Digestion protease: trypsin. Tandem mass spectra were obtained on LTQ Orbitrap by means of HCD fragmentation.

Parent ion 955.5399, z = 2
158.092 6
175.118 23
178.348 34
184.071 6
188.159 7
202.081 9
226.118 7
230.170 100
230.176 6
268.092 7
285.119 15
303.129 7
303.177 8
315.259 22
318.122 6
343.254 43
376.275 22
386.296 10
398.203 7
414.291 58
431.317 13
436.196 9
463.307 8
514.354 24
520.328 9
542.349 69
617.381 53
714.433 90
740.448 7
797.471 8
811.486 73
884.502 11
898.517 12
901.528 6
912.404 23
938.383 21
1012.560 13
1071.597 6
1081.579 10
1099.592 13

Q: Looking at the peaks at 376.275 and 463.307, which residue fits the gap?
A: The peaks are 87.032 apart, matching serine (S) with residue mass 87.032.

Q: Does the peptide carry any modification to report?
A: Yes. On the peptide: a TMT 6/10/11-plex tag on the N-terminus and a TMT 6/10/11-plex tag on K15.

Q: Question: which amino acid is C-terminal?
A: Lysine, written K.

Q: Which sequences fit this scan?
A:
  (tmt)-LAQPTGSQSPPPGSK(tmt) (secure, 99%)

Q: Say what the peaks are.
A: 226.118 is internal QP | 230.170 is cleaved tag | 285.119 is internal SQS-H2O | 303.129 is internal SQS | 315.259 is a1 | 343.254 is b1 | 376.275 is y1 | 386.296 is a2 | 398.203 is internal AQPT | 414.291 is b2 | 463.307 is y2 | 514.354 is a3 | 520.328 is y3 | 542.349 is b3 | 617.381 is y4 | 714.433 is y5 | 740.448 is b5 | 797.471 is b6 | 811.486 is y6 | 884.502 is b7 | 898.517 is y7 | 1012.560 is b8 | 1071.597 is a9 | 1081.579 is b9-H2O | 1099.592 is b9

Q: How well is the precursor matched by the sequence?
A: The m/z should be 955.5410 in theory, so the error is -1.2 ppm.

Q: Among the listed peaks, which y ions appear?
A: y1, y2, y3, y4, y5, y6 and y7.

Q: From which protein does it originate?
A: FAST kinase domain-containing protein 4 (TBRG4, Q969Z0, Homo sapiens), residues 545 to 559.

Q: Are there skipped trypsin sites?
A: Zero.